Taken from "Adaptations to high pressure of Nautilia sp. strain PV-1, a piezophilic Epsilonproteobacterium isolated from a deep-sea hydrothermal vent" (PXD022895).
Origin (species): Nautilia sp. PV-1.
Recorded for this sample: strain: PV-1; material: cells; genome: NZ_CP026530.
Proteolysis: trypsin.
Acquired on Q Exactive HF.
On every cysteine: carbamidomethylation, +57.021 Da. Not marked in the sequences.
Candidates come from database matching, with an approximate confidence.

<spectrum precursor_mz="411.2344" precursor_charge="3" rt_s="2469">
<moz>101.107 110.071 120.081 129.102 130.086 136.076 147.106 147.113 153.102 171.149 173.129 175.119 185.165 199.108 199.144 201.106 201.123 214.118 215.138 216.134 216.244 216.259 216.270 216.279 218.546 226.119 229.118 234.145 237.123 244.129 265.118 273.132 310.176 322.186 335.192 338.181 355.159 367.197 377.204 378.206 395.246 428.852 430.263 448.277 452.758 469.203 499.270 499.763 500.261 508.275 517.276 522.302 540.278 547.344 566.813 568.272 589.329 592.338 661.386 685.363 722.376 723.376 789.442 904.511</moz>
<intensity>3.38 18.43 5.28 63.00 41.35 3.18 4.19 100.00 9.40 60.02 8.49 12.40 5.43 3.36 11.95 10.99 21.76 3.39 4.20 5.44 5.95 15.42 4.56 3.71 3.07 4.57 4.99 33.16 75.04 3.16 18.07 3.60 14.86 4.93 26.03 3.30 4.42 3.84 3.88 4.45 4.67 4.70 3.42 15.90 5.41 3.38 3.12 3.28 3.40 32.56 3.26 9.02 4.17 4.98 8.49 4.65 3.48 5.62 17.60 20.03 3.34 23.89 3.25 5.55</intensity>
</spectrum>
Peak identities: 101.107 [K immonium]; 129.102 [y1-H2O]; 130.086 [y1-NH3]; 147.113 [y1]; 171.149 [a2]; 199.144 [b2]; 201.123 [internal-VE-CO]; 214.118 [internal-NV]; 215.138 [internal-LT]; 216.134 [y2-H2O]; 229.118 [internal-VE]; 234.145 [y2]; 244.129 [internal-DK]; 310.176 [b3-H2O]; 335.192 [y3]; 395.246 [y7++]; 430.263 [y4-H2O]; 448.277 [y4]; 452.758 [y8++]; 508.275 [y9-H2O++]; 517.276 [y9++]; 547.344 [y5]; 566.813 [y10++]; 661.386 [y6]; 904.511 [y8]
Rank 1: VVEDKNVLTSK
Confidence in the match: 99%
Calculated mass: 1230.6820 Da; Matched intensity: 60%; Bond coverage: 10 of 10; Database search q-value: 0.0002; Protein match: DJ-1 (NAMH_0568, B9L8M6); Location: 140-150; Neutral mass: 1230.681 Da; Order taken from the database: none